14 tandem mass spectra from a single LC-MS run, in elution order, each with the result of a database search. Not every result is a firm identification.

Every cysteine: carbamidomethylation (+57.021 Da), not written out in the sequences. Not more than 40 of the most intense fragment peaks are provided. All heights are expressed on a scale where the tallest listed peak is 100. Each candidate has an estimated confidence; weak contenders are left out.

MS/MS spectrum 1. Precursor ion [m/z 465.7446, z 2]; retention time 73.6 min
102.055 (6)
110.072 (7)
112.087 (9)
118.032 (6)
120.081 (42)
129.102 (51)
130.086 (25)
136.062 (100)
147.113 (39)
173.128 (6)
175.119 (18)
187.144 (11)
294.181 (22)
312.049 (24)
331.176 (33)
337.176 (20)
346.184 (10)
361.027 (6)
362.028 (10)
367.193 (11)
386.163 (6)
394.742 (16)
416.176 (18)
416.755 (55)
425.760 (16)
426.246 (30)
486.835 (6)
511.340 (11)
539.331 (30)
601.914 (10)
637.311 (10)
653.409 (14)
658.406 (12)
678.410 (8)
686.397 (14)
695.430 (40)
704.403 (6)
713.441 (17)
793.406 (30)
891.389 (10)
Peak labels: y1 (147.113), y2 (294.181), y5(2+) (337.176), b5 (637.311), y1-H2O (129.102), y1-NH3 (130.086), b4-H3PO4 (426.246), b5-H3PO4 (539.331), b6-H3PO4 (686.397), precursor-H3PO4(2+) (416.755), R-NH3 immonium (112.087), F immonium (120.081)
Proposed peptide: RTS[Phospho]VLFK, probability 60% / RT[Phospho]SVLFK, probability 40%
Localization is not certain.

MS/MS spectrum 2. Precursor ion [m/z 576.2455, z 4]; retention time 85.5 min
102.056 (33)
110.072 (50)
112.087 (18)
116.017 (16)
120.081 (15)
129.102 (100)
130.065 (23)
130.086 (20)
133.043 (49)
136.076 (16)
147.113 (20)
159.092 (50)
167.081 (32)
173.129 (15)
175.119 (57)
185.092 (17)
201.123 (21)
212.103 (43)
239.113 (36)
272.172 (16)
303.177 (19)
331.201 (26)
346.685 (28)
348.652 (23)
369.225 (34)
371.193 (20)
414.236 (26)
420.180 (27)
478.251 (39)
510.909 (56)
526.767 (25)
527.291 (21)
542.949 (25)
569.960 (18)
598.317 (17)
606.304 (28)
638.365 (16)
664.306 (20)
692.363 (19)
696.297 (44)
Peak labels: y1 (147.113), y5 (664.306), b2 (239.113), y1-H2O (129.102), y1-NH3 (130.086), E immonium (102.056), H immonium (110.072), R-NH3 immonium (112.087), F immonium (120.081), C(cam) immonium (133.043), W immonium (159.092)
Proposed peptide: THTGERPFACS[Phospho]WQDCNKK, probability 40% / THT[Phospho]GERPFACSWQDCNKK, probability 15%
Localization is not certain.

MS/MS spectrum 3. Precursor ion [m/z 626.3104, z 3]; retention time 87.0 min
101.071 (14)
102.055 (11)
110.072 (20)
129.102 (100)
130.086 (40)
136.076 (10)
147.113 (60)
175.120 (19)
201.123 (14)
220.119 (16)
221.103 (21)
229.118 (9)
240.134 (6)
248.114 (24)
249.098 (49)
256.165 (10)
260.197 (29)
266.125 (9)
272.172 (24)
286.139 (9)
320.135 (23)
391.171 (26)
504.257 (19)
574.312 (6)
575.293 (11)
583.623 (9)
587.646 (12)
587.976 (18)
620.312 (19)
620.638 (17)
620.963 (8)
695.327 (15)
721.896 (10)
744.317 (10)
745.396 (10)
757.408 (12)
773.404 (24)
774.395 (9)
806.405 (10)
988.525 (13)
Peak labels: y1 (147.113), y2 (260.197), y15(2+) (806.405), y16(3+) (583.623), b2 (266.125), y1-H2O (129.102), y1-NH3 (130.086), y14-H3PO4(2+) (721.896), y15-H3PO4(2+) (757.408), b2-H2O (248.114), b2-NH3 (249.098), b3-NH3 (320.135), b4-NH3 (391.171), b5-NH3 (504.257), b6-H2O (574.312), b6-NH3 (575.293), b8-H2O (773.404), b8-NH3 (774.395), b10-H2O (988.525), b14-NH3(2+) (744.317), a1 (101.071), precursor-H2O(3+) (620.312), precursor-NH3(3+) (620.638), internal DI-CO (201.123), internal DI (229.118), internal AAL (256.165), E immonium (102.055), H immonium (110.072)
Proposed peptide: QHAALAAQSKS[Phospho]SEDIIK, probability 45% / QHAALAAQSKSS[Phospho]EDIIK, probability 40%
Localization is not certain.

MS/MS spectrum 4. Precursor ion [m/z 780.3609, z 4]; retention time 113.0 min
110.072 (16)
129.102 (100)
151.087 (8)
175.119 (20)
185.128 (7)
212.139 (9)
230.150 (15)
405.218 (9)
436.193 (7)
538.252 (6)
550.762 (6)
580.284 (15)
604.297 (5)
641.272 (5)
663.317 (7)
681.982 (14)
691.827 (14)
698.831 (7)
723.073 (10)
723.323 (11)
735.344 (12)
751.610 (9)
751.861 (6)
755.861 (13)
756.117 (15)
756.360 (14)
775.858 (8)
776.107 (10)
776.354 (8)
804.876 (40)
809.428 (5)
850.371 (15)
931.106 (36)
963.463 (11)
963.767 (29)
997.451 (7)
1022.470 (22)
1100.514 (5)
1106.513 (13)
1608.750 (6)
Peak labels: y1 (175.119), y6 (735.344), y7 (850.371), y8 (963.463), y9 (1100.514), y9(2+) (550.762), y12(2+) (663.317), y13(2+) (691.827), y15 (1608.750), y15(2+) (804.876), y20(2+) (1022.470), y20(3+) (681.982), y22(2+) (1106.513), y28(3+) (963.767), y28(4+) (723.073), y29(3+) (997.451), b2 (230.150), b10(2+) (538.252), b2-H2O (212.139), b8-H3PO4 (809.428), b8-H3PO4(2+) (405.218), precursor-H3PO4(4+) (755.861), precursor-H2O(4+) (775.858), precursor-NH3(4+) (776.107), internal PGSGH (436.193), H immonium (110.072), y28(4+) 13C (723.323), precursor-H3PO4(4+) 13C (756.117), precursor-NH3(4+) 13C (776.354)
Proposed peptide: KTPEGRAS[Phospho]PAPGSGHPEGPGAHLDMNSLDR, probability 90%

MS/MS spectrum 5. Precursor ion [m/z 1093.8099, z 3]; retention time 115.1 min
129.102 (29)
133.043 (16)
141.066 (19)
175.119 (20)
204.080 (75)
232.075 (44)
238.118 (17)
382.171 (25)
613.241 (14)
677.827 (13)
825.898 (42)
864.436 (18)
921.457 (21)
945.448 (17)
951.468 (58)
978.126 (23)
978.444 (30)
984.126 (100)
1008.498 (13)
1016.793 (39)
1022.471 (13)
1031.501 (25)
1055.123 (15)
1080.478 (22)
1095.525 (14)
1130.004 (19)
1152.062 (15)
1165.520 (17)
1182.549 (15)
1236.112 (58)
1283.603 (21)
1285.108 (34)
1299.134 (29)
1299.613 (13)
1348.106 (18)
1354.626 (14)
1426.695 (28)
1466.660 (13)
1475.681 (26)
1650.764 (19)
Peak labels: y1 (175.119), y7 (864.436), y8 (921.457), y9 (1008.498), y10 (1095.525), y11 (1182.549), y12 (1283.603), y13 (1354.626), y13(2+) (677.827), y17 (1650.764), y17(2+) (825.898), y21(2+) (1080.478), y22(2+) (1130.004), y23(2+) (1165.520), y26(2+) (1285.108), b2 (232.075), y21-H3PO4(2+) (1031.501), y24-H3PO4(2+) (1152.062), y26-H3PO4(2+) (1236.112), y28-H3PO4(2+) (1348.106), y31-H3PO4(2+) (1475.681), b7-H3PO4 (613.241), b12-H3PO4 (1022.471), a1 (133.043), a2 (204.080)
Proposed peptide: CAPSAGS[Phospho]PAAAVGRES[Phospho]PGAAATSSSGPQAQQHR, probability 90% / CAPS[Phospho]AGSPAAAVGRES[Phospho]PGAAATSSSGPQAQQHR, probability 5%
Localization is not certain.

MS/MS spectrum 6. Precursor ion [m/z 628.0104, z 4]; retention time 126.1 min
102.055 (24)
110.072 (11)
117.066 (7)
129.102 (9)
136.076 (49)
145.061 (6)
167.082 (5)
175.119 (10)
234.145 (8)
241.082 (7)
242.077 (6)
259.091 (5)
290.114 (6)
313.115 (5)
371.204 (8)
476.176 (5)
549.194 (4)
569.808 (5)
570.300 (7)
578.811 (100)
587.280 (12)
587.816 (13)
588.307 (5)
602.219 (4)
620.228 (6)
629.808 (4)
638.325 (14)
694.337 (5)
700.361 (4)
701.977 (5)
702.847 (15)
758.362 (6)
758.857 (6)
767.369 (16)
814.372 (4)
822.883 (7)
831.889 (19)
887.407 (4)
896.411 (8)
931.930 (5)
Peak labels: y2 (234.145), y3 (371.204), y5 (587.280), y6 (700.361), y10(2+) (638.325), y11(2+) (702.847), y12(2+) (767.369), y13(2+) (831.889), y14(2+) (896.411), y15(2+) (931.930), b2 (145.061), y1-H2O (129.102), y10-NH3(2+) (629.808), y11-NH3(2+) (694.337), y12-H2O(2+) (758.362), y12-NH3(2+) (758.857), y13-H2O(2+) (822.883), y14-H2O(2+) (887.407), b3-H2O (290.114), b6-H3PO4 (549.194), b7-H3PO4 (620.228), a2 (117.066), internal EE-H2O (241.082), internal EE (259.091), E immonium (102.055), H immonium (110.072), Y immonium (136.076)
Proposed peptide: GSYGS[Phospho]DAEEEEYRQQLSEHSK, probability 80% / GS[Phospho]YGSDAEEEEYRQQLSEHSK, probability 20%
Localization is not certain.

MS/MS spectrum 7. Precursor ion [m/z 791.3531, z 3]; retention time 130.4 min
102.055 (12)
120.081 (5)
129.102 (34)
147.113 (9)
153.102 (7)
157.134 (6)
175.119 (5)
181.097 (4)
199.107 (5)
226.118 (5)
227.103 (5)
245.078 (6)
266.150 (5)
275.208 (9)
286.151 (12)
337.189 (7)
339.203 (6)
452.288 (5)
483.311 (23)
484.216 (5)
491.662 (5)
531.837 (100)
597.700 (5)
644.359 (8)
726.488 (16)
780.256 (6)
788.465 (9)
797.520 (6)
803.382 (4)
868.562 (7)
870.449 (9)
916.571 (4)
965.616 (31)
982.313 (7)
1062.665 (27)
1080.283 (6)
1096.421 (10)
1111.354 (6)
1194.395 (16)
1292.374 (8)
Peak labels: y1 (147.113), y2 (275.208), y6 (726.488), y7 (797.520), y8 (868.562), y9 (965.616), y9(2+) (483.311), y10 (1062.665), y10(2+) (531.837), b2 (286.151), b8 (1080.283), y1-H2O (129.102), b4-H3PO4 (484.216), b6-H3PO4 (780.256), b8-H3PO4 (982.313), b8-H3PO4(2+) (491.662), b9-H3PO4 (1111.354), b10-H2O (1292.374), internal TP-H2O (181.097), internal TP (199.107), internal PQ (226.118), internal DE (245.078), internal PPA (266.150), internal PPAA (337.189), internal PQL (339.203), internal PQLI (452.288), E immonium (102.055)
Proposed peptide: RES[Phospho]ES[Phospho]ESDETPPAAPQLIKK, probability 85% / RES[Phospho]ESES[Phospho]DETPPAAPQLIKK, probability 10%
Localization is not certain.

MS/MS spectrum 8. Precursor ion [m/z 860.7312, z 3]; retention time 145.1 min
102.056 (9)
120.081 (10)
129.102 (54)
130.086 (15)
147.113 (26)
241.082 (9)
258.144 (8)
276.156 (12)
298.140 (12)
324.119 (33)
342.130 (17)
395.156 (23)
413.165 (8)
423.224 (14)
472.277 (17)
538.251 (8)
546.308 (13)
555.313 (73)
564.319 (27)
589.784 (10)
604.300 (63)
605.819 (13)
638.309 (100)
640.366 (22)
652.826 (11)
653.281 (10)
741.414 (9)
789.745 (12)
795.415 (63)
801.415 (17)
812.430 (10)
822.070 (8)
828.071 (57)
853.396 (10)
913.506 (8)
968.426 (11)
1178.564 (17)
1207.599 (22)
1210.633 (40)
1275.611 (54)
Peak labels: y1 (147.113), y2 (276.156), y3 (423.224), y4 (538.251), y5 (653.281), y8 (968.426), y10 (1178.564), y10(2+) (589.784), y11 (1275.611), y11(2+) (638.309), y1-H2O (129.102), y1-NH3 (130.086), y2-H2O (258.144), b11-H3PO4 (1207.599), b11-H3PO4(2+) (604.300), b12-H3PO4(2+) (652.826), b15-H3PO4(2+) (801.415), precursor-H3PO4(3+) (828.071), E immonium (102.056), F immonium (120.081)
Proposed peptide: TRRLS[Phospho]S[Phospho]ASTGKPPLSVEDDFEK, probability 15% / TRRLS[Phospho]SAS[Phospho]TGKPPLSVEDDFEK, probability 15% / TRRLSS[Phospho]AS[Phospho]TGKPPLSVEDDFEK, probability 15% / TRRLS[Phospho]SAST[Phospho]GKPPLSVEDDFEK, probability 10%
Localization is not certain.

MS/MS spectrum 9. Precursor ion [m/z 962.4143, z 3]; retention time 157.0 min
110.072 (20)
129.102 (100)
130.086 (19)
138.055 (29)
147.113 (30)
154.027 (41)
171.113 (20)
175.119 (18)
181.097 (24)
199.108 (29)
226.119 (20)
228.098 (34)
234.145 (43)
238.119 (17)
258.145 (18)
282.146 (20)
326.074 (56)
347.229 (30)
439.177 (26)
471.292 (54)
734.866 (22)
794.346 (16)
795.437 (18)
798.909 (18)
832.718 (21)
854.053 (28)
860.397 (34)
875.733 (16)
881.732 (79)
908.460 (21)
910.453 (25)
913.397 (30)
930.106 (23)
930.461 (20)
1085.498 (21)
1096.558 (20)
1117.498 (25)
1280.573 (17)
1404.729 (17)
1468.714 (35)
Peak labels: y1 (147.113), y2 (234.145), y3 (347.229), y7 (795.437), y8 (910.453), y10 (1096.558), y14 (1468.714), y14(2+) (734.866), y15(2+) (798.909), y20(2+) (1117.498), y23(2+) (1280.573), y23(3+) (854.053), b3 (326.074), y1-H2O (129.102), y1-NH3 (130.086), y14-CH4SO (1404.729), y20-CH4SO(2+) (1085.498), b3-H3PO4 (228.098)
Proposed peptide: SGT[Phospho]PTQDEM[Oxidation]MDKPTSSSVDTM[Oxidation]SLLSK, probability 35% / SGT[Phospho]PTQDEMM[Oxidation]DKPTSSSVDTM[Oxidation]SLLSK, probability 30% / S[Phospho]GTPTQDEM[Oxidation]MDKPTSSSVDTM[Oxidation]SLLSK, probability 20%
Localization is not certain.

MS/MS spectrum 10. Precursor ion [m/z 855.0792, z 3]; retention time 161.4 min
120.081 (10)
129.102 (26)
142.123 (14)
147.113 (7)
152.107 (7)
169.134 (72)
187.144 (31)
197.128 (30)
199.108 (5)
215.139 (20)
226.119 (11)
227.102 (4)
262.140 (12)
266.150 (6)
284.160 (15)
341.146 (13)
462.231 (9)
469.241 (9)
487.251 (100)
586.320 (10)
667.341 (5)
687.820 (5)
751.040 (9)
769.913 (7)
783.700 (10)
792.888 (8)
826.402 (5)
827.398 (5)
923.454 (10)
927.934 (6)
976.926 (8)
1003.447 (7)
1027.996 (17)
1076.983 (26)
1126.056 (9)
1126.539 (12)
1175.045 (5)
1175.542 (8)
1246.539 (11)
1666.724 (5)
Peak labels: y1 (147.113), y2 (262.140), y4 (487.251), y5 (586.320), y8 (1003.447), y11 (1246.539), y12(2+) (687.820), y14(2+) (792.888), y17(2+) (976.926), y19(2+) (1076.983), y21(2+) (1175.045), y21(3+) (783.700), b2 (215.139), y1-H2O (129.102), y4-H2O (469.241), y7-NH3 (826.402), y15-H3PO4(2+) (827.398), y17-H3PO4(2+) (927.934), y19-H3PO4(2+) (1027.996), y21-H3PO4(2+) (1126.056), b2-H2O (197.128), a2 (187.144), internal TP (199.108), internal PQ (226.119), internal PVS-H2O (266.150), internal PVS (284.160), internal PQD (341.146), y21(2+) 13C (1175.542)
Proposed peptide: LTPVSLSNS[Phospho]PIKGADCQEVPQDK, probability 95%

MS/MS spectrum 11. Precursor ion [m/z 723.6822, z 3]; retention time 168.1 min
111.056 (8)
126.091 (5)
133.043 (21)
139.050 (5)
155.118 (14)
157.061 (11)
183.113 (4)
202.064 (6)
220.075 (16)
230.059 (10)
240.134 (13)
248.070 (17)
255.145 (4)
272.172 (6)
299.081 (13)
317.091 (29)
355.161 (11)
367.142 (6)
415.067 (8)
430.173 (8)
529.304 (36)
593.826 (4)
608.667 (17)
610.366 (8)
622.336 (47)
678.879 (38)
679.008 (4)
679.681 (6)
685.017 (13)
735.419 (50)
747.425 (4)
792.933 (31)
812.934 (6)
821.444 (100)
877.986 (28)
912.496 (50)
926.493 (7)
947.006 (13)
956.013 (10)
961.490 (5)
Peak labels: y2 (272.172), y5 (610.366), y6 (747.425), y9(2+) (529.304), y10(2+) (593.826), y11(2+) (622.336), y12(2+) (678.879), y13(2+) (735.419), y14(2+) (792.933), y15(2+) (821.444), y16(2+) (877.986), y17(2+) (961.490), b2 (248.070), b3 (415.067), y2-NH3 (255.145), y15-NH3(2+) (812.934), y17-H3PO4(2+) (912.496), y18-H3PO4(2+) (956.013), b2-H2O (230.059), b3-H3PO4 (317.091), b4-H3PO4 (430.173), a1 (133.043), a2 (220.075)
Proposed peptide: CSS[Phospho]LGDLLGEGPRHPLQPR, probability 99%

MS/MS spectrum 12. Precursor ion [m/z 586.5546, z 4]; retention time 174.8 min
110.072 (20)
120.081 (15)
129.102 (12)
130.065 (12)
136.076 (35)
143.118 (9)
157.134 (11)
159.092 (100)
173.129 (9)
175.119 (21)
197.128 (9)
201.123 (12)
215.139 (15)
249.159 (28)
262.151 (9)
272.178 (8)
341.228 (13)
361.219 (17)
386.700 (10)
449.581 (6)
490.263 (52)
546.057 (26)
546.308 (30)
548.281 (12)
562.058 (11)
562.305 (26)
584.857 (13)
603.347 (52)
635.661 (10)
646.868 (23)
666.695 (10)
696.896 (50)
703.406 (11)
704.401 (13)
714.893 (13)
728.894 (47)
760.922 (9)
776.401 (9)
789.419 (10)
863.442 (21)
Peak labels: y1 (175.119), y2 (262.151), y3 (361.219), y4 (490.263), y5 (603.347), y6 (789.419), y10(2+) (646.868), y11(2+) (703.406), y12(2+) (760.922), b3 (341.228), y6-NH3(2+) (386.700), b13-H3PO4(2+) (728.894), a2 (157.134), precursor-H3PO4(4+) (562.058), H immonium (110.072), W immonium (159.092), precursor-H3PO4(4+) 13C (562.305)
Proposed peptide: ALRPAS[Phospho]M[Oxidation]DLLRPHWLEVSR, probability 90%

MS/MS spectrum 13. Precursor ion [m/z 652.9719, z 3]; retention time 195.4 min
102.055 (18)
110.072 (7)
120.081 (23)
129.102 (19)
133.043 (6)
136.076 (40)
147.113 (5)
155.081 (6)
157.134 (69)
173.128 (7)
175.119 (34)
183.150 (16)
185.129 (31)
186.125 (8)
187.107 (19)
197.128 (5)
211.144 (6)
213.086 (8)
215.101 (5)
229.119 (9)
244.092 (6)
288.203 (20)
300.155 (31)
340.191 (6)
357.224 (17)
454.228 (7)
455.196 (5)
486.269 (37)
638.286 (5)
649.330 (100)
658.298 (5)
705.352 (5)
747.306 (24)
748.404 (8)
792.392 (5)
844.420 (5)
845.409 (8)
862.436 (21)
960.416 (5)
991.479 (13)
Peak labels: y1 (175.119), y2 (288.203), y3 (455.196), y5 (747.306), y7 (960.416), b2 (185.129), b3 (300.155), b7 (658.298), y3-H3PO4 (357.224), y4-H3PO4 (486.269), y5-H3PO4 (649.330), y6-H3PO4 (748.404), y7-H3PO4 (862.436), y8-H3PO4 (991.479), a2 (157.134), internal GP (155.081), internal PL-CO (183.150), internal DV-CO (187.107), internal PL (211.144), internal DV (215.101), internal LD (229.119), internal EN (244.092), internal PLEN (454.228), E immonium (102.055), Y immonium (136.076)
Proposed peptide: ALDVDSGPLENVYES[Phospho]IR, probability 99%

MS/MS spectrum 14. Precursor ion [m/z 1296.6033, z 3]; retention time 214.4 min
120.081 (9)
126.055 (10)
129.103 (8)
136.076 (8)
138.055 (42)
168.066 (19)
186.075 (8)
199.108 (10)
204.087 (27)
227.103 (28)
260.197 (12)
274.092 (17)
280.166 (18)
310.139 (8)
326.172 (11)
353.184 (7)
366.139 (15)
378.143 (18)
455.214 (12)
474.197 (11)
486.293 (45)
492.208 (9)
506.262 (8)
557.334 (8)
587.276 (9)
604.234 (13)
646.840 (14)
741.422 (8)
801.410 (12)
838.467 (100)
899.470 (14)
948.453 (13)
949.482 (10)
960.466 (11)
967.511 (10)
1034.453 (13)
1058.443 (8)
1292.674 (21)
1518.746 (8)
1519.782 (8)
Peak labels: y2 (260.197), y4 (486.293), y5 (557.334), y7 (741.422), y8 (838.467), y9 (967.511), y12 (1292.674), y12(2+) (646.840), y17(2+) (948.453), b4 (492.208), b8 (1034.453), y1-H2O (129.103), y15-H3PO4(2+) (801.410), y17-H3PO4(2+) (899.470), b4-H2O (474.197), b5-H2O (587.276), internal EP-CO (199.108), internal EP (227.103), internal EPV (326.172), internal PPSA (353.184), internal PVT[Phospho] (378.143), internal EEPV (455.214), internal PVT[Phospho]PE (604.234), F immonium (120.081)
Proposed peptide: DFQTLENWMLQTLNEEPVT[Phospho]PEPEVEPPSAPELK, probability 90%

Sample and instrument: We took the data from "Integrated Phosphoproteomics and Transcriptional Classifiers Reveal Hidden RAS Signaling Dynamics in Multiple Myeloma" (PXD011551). Source organism: Homo sapiens. Phosphoproteomics of human multiple myeloma cell lines to study RAS-related signaling. Here two lines, MM.1S and AMO-1, are profiled in three biological replicates each, label-free. Sample details: health: multiple myeloma; strain: MM.1S; extract: phosphopeptide enrichment (Fe3+-IMAC). Digested with trypsin. MS2 spectra: HCD, acquired on Q Exactive Plus.